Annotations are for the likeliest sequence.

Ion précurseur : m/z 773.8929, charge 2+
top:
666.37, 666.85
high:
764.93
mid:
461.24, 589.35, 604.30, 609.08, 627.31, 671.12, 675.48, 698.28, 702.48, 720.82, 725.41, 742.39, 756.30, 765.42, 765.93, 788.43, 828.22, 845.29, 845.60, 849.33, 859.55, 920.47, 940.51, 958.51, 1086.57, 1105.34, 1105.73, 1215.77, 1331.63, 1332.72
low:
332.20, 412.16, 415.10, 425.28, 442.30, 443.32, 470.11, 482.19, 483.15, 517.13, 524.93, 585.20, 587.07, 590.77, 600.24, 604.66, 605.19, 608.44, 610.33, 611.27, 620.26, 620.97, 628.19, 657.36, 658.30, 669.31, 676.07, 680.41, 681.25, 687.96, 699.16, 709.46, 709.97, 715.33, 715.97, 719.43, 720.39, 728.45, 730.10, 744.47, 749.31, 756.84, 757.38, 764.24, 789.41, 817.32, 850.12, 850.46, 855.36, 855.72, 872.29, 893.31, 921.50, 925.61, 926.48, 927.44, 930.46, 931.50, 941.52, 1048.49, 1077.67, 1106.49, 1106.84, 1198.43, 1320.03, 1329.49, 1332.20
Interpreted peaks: y3+ +ANK = 332.20 | y6+ +SNA = 604.30 | y7+ +A = 675.48 | y8+ +L = 788.43 | y9+ +A = 859.55 | y11+ +M[Oxidation]A = 1077.67 | b12+ = 1215.77 | b7-NH3+ = 742.39 | b9-H2O+ = 925.61 | a4+ = 442.30 | a5+ = 589.35 | precursor-H2O++ = 764.93
Sequence: QVLEM[Oxidation]AALASNAANK
Est. probability: 0.99
Competing matches: none in contention
Formula: C64H111N19O23S
Cleavages seen: 6 of 14
Measured neutral mass: 1545.771 Da
Order not fixed by the main ion series: Q1-E4, M5-A6, S10-A12, A13-K15

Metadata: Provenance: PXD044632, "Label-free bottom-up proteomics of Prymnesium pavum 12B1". organism=Prymnesium parvum. Experimental condition: strain: 12B1; material: lyophilized cell pellet; extract: tryptic peptides (urea/SDS lysate). The digestion used trypsin. The spectra come from Orbitrap Fusion, and fragmentation was by CID. Fragment tolerance: 0.5 m/z.